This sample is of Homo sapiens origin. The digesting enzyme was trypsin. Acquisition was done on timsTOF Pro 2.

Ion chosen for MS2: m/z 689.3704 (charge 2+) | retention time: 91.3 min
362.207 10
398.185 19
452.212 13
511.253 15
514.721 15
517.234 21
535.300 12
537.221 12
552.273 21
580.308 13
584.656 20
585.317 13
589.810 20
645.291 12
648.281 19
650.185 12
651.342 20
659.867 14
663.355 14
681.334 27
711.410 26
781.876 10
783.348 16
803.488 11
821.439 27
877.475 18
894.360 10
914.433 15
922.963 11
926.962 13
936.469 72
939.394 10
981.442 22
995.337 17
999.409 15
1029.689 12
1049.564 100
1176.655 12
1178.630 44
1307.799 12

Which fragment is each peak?
| m/z | ion |
|---|---|
| 362.207 | y4 |
| 552.273 | y5 |
| 580.308 | y11-H2O++ |
| 651.342 | y6 |
| 821.439 | y8 |
| 936.469 | y9 |
| 1049.564 | y10 |

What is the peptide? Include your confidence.
SIQLDGLVW(+3.99)GASK
Certainty: fairly confident, 90%

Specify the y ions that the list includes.
y4, y5, y6, y8, y9 and y10.